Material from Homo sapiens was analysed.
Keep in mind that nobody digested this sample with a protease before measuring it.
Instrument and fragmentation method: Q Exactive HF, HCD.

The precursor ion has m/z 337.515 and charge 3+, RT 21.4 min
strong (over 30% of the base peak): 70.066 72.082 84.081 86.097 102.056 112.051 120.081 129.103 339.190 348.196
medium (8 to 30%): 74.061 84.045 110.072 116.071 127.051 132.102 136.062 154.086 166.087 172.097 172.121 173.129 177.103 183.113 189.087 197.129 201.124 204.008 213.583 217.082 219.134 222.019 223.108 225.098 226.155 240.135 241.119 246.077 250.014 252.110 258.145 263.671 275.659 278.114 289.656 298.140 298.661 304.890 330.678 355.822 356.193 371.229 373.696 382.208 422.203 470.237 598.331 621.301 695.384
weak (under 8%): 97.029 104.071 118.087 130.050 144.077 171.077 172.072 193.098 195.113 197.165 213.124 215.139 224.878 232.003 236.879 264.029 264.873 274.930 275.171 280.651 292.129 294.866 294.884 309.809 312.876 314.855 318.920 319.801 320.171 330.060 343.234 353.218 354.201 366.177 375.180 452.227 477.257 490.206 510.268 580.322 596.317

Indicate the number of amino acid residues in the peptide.
9 residues.

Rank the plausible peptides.
VTDPKNHTV
Match confidence: 0.99

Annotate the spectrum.
70.07: P immonium
72.08: V immonium
74.06: T immonium
84.08: K-NH3 immonium
110.07: H immonium
118.09: y1+
173.13: a2+
183.11: b2-H2O+
201.12: b2+
219.13: y2+
298.14: b3-H2O+
339.19: y6-H2O++
348.20: y6++
356.19: y3+
452.23: y4-H2O+
470.24: y4+
477.26: internal PKNH
580.32: y5-H2O+
598.33: y5+
695.38: y6+

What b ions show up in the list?
b2.

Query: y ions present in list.
y1, y2, y3, y4, y5 and y6.